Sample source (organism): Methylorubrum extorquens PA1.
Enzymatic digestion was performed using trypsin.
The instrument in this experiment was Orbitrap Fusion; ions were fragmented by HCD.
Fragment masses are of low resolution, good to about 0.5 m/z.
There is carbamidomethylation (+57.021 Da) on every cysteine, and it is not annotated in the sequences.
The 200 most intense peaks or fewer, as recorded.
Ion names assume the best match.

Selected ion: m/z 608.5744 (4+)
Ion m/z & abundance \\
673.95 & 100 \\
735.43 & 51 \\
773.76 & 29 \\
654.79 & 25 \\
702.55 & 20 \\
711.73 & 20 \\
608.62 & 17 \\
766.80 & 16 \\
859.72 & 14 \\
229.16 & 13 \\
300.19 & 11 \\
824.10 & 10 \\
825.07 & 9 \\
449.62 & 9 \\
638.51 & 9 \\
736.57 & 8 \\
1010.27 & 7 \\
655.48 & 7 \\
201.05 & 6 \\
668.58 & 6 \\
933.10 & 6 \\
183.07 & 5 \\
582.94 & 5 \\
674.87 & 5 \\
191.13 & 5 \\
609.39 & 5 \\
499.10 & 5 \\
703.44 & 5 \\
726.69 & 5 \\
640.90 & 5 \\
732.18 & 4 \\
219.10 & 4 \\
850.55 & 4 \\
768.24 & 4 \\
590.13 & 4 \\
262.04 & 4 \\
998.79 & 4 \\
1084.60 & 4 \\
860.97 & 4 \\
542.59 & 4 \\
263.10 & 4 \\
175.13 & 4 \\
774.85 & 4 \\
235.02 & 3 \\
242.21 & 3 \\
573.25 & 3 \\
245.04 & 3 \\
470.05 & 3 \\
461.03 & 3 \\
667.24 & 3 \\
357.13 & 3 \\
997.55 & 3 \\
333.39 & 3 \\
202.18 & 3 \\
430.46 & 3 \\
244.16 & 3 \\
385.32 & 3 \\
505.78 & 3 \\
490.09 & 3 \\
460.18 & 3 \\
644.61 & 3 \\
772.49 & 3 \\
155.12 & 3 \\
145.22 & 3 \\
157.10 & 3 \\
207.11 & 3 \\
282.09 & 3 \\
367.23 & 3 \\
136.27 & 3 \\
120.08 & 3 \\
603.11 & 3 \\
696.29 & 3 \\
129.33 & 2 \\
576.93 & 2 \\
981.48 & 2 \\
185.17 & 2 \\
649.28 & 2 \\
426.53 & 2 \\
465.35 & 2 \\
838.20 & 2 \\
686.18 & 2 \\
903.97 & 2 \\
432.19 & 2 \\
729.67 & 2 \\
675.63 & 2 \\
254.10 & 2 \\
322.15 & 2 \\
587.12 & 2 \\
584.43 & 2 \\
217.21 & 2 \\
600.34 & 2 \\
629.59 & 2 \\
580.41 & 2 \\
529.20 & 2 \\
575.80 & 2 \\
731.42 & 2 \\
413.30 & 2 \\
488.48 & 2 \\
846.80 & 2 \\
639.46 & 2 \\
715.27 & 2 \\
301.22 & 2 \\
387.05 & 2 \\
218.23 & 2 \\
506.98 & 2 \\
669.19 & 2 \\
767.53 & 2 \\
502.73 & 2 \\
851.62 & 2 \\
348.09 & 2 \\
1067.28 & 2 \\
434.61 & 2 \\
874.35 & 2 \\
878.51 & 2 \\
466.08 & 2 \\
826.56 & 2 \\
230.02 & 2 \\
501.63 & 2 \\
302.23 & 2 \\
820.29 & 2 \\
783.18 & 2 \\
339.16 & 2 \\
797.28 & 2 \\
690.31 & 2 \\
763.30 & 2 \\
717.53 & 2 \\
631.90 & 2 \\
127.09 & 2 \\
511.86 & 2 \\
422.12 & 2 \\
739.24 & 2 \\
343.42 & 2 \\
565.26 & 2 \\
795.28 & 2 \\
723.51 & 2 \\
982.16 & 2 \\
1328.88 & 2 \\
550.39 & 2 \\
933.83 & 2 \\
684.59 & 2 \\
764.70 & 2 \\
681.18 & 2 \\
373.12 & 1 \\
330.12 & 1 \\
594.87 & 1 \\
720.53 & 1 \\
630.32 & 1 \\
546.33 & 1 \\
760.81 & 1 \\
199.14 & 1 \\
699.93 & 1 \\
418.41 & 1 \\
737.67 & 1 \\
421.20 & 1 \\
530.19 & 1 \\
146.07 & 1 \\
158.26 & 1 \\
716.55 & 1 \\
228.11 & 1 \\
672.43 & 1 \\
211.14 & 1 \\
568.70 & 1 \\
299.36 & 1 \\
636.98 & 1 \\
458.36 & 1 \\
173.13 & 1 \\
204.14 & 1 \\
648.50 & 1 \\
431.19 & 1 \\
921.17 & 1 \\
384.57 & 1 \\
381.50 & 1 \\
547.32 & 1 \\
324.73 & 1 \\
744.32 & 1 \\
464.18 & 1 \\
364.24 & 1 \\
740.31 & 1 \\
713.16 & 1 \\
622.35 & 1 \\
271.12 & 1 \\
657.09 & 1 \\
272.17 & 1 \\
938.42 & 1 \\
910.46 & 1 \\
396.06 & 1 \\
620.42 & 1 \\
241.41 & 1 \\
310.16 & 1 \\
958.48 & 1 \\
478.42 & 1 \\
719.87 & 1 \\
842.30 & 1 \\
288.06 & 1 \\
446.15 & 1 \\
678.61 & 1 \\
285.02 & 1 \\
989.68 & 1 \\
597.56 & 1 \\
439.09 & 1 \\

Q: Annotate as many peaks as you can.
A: y1 175.13, y12++ 638.51, y13+++ 449.62, y14++ 702.55, y15++ 766.80, y16++ 824.10, y17++ 859.72, y19+++ 654.79, y21+++ 711.73, y22+++ 735.43, y23+++ 773.76, b2 229.16, b3 300.19, b4 413.30, y13++ or y20+++ 673.95, immonium F 120.08

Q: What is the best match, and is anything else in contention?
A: LDALGPFADKGAPTASGLAAEFRR
Reliability: 99%
Also possible: nothing close

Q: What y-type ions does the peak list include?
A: y1, y12, y13, y14, y15, y16, y17, y19, y21, y22 and y23.

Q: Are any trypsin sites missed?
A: 2 found, after K10 and R23.